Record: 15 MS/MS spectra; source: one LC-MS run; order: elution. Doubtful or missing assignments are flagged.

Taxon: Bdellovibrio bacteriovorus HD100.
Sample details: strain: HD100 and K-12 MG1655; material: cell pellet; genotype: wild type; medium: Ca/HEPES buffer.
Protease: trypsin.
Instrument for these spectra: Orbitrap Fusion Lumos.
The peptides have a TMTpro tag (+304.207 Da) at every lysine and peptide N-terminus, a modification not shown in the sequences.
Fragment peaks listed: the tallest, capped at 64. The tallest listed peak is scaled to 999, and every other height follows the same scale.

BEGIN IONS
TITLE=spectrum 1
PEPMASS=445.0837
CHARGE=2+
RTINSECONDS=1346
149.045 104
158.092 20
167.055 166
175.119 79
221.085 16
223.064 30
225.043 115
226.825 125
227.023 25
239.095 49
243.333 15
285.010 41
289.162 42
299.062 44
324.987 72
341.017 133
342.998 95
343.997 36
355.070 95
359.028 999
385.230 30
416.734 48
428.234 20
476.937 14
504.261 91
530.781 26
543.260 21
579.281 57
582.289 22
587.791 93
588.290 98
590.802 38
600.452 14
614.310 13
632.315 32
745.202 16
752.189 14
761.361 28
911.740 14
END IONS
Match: none found

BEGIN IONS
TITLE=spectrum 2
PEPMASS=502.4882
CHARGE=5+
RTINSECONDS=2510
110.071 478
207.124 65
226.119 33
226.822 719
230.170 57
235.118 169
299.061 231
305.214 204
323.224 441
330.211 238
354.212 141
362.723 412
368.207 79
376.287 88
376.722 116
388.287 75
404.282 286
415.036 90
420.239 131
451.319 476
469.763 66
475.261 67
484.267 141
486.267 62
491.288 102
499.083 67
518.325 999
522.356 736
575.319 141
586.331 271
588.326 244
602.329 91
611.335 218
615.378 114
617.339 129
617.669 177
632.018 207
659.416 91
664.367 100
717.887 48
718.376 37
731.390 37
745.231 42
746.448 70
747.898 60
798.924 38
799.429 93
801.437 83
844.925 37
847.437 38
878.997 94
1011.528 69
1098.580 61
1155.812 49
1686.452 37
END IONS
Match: none found

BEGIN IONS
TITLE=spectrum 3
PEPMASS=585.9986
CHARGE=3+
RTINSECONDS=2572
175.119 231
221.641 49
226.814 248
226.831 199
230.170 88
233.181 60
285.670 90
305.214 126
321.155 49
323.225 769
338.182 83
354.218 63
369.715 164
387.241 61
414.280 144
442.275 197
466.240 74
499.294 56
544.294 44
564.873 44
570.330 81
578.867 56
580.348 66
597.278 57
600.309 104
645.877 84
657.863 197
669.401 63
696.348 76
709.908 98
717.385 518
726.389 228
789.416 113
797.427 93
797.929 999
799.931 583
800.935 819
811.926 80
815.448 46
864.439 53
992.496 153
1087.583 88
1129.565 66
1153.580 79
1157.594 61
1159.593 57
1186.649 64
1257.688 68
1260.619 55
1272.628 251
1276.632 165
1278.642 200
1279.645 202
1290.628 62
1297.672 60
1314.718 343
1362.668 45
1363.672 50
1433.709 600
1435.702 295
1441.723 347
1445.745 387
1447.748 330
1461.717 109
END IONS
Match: none found

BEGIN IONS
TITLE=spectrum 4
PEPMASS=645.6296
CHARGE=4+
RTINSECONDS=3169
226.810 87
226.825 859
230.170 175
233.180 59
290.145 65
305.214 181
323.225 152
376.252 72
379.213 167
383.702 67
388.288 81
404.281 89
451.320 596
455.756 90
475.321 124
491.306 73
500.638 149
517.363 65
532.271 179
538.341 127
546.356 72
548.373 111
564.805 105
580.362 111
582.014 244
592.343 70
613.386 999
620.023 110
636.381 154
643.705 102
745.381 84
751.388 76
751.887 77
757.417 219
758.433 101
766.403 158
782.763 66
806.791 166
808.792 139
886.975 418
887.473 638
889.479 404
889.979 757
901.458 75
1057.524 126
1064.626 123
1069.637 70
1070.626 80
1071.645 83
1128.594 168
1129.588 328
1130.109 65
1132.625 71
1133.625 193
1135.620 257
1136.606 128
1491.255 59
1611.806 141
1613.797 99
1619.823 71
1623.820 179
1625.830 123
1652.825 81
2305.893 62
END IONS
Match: unknown

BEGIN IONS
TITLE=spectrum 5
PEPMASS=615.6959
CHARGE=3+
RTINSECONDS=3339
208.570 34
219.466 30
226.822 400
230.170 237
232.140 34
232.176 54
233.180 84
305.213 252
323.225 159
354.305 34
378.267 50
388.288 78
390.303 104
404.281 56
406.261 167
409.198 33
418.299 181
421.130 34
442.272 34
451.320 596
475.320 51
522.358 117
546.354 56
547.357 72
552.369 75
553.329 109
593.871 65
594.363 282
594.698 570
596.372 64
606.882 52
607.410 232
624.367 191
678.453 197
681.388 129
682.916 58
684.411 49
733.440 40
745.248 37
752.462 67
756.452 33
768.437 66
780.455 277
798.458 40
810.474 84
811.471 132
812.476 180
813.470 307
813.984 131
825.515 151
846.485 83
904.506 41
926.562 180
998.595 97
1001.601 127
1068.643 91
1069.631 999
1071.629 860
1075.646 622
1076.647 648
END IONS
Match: no confident match

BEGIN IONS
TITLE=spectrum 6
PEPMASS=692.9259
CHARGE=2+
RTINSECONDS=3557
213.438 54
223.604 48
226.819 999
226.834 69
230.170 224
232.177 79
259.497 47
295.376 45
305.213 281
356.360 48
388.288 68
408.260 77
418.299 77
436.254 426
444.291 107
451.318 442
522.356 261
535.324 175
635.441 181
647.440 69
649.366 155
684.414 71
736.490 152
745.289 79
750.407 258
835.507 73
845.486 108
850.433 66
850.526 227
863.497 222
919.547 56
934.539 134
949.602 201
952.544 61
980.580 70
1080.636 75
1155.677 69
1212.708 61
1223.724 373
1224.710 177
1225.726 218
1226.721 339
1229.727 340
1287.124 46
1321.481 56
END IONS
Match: MNSLLAK
How sure: about even, 55%
Fragment assignments:
m/z 451.318: y1
m/z 436.254: b1
m/z 305.213: whole tag
m/z 522.356: y2
m/z 750.407: b4
m/z 863.497: b5
m/z 949.602: y6
m/z 635.441: y3
m/z 934.539: b6
m/z 845.486: b5-H2O
m/z 408.260: a1
m/z 835.507: a5
m/z 684.414: prec-NH3++

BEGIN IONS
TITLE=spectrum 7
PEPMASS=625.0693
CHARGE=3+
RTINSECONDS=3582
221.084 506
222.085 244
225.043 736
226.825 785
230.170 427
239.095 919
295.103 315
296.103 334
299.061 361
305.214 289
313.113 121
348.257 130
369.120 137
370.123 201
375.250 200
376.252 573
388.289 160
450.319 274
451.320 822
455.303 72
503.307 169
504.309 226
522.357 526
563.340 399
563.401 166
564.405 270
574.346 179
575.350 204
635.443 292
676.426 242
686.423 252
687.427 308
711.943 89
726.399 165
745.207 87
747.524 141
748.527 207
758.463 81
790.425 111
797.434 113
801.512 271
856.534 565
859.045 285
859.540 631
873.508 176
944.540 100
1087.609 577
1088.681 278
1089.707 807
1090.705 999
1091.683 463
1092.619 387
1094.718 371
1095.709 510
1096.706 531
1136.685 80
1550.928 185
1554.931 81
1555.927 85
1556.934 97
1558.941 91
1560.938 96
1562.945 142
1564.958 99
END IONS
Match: KTAESILAK
How sure: highly likely, 90%
Fragment assignments:
m/z 451.320: y1
m/z 522.357: y2
m/z 563.340: b5++
m/z 635.443: y3
m/z 305.214: whole tag
m/z 676.426: b7++
m/z 748.527: y4
m/z 711.943: b8++
m/z 1136.685: y8
m/z 455.303: b3++

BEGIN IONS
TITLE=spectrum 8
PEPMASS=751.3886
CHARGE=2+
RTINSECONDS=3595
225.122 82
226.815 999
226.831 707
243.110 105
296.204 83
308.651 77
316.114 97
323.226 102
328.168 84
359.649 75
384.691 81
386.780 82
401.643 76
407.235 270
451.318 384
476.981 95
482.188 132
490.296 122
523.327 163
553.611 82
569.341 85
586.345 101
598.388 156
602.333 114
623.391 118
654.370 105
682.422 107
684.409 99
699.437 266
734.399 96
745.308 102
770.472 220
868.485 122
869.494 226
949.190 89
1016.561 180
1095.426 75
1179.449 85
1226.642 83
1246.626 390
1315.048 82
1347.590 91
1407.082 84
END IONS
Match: unknown

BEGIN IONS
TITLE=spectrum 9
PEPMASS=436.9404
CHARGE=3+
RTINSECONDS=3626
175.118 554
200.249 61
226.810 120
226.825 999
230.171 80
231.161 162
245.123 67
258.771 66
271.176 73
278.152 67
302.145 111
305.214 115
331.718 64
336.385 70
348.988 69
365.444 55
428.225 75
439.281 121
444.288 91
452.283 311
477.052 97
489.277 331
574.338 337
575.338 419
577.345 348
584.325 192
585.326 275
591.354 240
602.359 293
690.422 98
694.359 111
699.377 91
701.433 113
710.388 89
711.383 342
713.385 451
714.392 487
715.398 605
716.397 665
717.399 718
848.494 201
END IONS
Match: RFVIGLGSR
How sure: almost certain, 98%
Fragment assignments:
m/z 175.118: y1
m/z 489.277: y5
m/z 602.359: y6
m/z 591.354: b2-NH3
m/z 848.494: y8
m/z 231.161: b1++
m/z 439.281: b5++
m/z 305.214: whole tag
m/z 701.433: y7
m/z 302.145: y3-NH3
m/z 690.422: b3-NH3
m/z 245.123: y2-NH3

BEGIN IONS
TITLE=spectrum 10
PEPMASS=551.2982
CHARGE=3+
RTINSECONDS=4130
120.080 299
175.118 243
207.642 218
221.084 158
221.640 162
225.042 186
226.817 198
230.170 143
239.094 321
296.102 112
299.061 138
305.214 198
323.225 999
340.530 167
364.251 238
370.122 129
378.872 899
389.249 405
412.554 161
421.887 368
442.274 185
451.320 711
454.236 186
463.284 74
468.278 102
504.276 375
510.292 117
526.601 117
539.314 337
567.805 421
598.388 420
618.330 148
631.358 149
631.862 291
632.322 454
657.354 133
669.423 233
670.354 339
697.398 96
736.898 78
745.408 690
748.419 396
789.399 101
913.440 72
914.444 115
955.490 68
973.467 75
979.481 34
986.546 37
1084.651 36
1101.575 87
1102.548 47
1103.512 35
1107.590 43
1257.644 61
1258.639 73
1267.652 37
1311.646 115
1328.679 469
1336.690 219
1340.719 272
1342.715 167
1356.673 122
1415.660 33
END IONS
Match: unassigned

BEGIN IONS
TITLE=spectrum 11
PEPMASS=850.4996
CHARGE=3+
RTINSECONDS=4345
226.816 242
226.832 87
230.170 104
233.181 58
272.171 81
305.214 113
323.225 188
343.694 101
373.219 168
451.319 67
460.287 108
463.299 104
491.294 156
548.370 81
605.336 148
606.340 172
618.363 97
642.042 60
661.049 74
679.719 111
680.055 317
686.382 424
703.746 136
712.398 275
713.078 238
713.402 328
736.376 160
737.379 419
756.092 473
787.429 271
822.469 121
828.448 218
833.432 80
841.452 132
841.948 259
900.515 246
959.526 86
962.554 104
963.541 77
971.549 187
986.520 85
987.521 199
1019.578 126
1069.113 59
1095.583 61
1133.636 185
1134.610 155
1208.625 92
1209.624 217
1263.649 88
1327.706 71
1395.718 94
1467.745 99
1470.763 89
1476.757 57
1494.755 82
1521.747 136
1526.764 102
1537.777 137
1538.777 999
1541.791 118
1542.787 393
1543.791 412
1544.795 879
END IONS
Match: unidentified

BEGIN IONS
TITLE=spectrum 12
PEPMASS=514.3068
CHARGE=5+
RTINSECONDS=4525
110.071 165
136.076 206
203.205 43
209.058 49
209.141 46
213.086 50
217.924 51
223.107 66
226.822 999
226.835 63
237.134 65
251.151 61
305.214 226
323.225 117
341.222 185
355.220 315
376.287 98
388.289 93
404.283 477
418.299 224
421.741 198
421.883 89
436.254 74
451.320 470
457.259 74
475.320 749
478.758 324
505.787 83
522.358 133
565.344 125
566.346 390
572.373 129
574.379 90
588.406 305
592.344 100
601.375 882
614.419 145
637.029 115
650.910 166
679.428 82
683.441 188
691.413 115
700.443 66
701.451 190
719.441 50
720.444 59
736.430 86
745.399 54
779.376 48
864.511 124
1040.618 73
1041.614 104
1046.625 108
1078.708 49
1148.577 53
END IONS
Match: unidentified

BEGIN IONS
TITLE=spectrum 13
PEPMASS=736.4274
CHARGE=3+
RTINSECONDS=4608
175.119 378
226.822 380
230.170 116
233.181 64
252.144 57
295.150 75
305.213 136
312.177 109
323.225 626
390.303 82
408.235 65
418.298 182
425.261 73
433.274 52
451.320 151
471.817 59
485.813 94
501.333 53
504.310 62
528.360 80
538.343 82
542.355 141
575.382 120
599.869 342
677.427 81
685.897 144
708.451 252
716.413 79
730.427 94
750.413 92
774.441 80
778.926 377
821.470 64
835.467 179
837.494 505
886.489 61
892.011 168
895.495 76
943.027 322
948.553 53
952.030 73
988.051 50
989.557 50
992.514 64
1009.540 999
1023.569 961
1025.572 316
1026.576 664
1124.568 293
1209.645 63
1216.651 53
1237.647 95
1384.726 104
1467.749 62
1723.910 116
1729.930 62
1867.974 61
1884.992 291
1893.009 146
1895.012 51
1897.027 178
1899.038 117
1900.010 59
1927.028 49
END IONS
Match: unknown

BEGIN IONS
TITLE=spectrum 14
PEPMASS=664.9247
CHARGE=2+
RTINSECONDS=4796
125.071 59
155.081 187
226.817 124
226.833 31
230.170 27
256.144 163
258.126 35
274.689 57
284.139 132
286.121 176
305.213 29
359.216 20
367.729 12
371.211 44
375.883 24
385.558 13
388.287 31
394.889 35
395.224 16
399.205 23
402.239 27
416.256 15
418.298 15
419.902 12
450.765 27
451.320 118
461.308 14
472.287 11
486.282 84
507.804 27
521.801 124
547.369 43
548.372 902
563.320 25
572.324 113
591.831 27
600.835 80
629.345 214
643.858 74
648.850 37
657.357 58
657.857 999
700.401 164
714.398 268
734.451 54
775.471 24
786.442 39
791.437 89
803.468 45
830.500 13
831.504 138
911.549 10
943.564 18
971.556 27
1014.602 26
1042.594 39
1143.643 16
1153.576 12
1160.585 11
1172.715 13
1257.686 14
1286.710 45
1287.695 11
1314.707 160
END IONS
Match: no confident match
Several fragments fit a peptide of similar m/z: RAEAAPAATGGGIPGMLPWPK, charge 4, m/z 664.88; its peaks: y1 451.320, y2 548.372, y3 734.451, b5 803.468, y4 831.504, b7 971.556, b8 1042.594, b9 1143.643, b11 1257.686, b12 1314.707

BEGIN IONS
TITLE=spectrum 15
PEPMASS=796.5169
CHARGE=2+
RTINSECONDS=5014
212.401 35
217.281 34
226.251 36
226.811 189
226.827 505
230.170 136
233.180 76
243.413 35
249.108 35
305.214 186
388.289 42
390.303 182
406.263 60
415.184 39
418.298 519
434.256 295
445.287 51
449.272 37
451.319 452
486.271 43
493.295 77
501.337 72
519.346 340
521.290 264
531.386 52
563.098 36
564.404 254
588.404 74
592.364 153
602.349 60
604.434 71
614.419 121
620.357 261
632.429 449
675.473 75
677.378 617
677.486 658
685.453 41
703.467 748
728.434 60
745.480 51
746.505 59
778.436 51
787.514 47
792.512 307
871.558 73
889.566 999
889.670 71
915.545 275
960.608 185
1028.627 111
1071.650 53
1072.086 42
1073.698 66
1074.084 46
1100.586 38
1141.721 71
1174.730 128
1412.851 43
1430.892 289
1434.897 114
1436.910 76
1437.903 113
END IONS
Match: LTPEGLILK
How sure: more likely than not, 70%
Fragment assignments:
m/z 677.486: y3
m/z 418.298: b1
m/z 451.319: y1
m/z 519.346: b2
m/z 915.545: b6
m/z 564.404: y2
m/z 305.214: whole tag
m/z 390.303: a1
m/z 1174.730: y8
m/z 1028.627: b7
m/z 588.404: a3
m/z 501.337: b2-H2O
m/z 1141.721: b8
m/z 787.514: prec-H2O++